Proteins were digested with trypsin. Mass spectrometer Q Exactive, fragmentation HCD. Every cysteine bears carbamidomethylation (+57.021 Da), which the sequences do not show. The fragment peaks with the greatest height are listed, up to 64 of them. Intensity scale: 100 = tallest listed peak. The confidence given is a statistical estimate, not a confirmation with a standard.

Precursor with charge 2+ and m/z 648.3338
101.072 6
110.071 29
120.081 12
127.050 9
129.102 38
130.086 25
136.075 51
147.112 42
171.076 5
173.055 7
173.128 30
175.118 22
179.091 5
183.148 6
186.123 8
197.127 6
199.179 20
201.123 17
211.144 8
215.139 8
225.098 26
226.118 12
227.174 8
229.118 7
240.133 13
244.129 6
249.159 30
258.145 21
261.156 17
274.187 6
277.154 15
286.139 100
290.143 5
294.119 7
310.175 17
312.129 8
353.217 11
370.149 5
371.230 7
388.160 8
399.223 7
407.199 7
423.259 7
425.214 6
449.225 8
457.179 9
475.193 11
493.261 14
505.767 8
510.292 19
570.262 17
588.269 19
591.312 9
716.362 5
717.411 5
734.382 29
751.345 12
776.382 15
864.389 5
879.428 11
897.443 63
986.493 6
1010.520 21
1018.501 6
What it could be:
  GDLIYSHSLYK (99%)
Calculated monoisotopic mass: 1294.6558 Da
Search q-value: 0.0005
Measured neutral mass: 1294.653 Da
Order not shown by the fragments: G1-D2, S6-H7
Interpreted peaks:
110.071	immonium H
129.102	y1-H2O
130.086	y1-NH3
136.075	immonium Y
147.112	y1
173.055	b2
173.128	internal SL-CO
199.179	internal LI-CO
201.123	internal SL
225.098	internal SH
227.174	internal LI
229.118	internal DL
249.159	internal IY-CO
258.145	a3
277.154	internal IY
286.139	b3
294.119	internal SHS-H2O
310.175	y2
312.129	internal SHS
370.149	internal YSH-H2O
371.230	a4
388.160	internal YSH
399.223	b4
423.259	y3
425.214	internal SHSL
449.225	y7(2+)
475.193	internal YSHS
493.261	y4-NH3
505.767	y8(2+)
510.292	y4
734.382	y6
879.428	y7-H2O
897.443	y7
986.493	b9
1010.520	y8